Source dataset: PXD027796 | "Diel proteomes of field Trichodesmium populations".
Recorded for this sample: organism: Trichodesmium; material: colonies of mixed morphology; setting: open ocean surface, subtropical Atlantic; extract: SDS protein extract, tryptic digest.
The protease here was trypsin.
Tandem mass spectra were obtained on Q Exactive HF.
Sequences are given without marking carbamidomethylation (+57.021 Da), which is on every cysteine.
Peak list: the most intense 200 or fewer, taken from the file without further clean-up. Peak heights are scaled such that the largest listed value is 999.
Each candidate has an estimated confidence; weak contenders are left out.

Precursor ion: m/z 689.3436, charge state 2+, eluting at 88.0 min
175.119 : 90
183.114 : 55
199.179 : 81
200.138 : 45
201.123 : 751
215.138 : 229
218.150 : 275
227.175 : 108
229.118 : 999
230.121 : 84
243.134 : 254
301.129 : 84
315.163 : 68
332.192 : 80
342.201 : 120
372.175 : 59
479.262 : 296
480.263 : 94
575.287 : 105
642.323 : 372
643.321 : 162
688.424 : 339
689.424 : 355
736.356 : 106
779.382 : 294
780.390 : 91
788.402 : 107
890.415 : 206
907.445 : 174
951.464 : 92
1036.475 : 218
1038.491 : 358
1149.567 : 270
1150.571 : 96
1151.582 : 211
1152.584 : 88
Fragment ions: 200.14 = y2-H2O, 201.12 = a2, 215.14 = internal EL-CO, 218.15 = y2, 229.12 = b2, 230.12 = b2 isotope, 243.13 = internal EL, 301.13 = internal HY, 315.16 = y3-NH3, 332.19 = y3, 342.20 = b3, 372.18 = internal ELE, 479.26 = y4, 480.26 = y4 isotope, 575.29 = y9++, 642.32 = y5, 643.32 = y5 isotope, 736.36 = b6, 779.38 = y6, 780.39 = y6 isotope, 890.42 = y7-NH3, 907.45 = y7, 1036.48 = y8, 1149.57 = y9, 1150.57 = y9 isotope
Match: VELEQHYFNAK
Confidence: secure
Modified residues: none; Theoretical neutral mass: 1376.6725 Da; Bond coverage: 8 of 10; Stretches of unproven order: V1-E2, A10-K11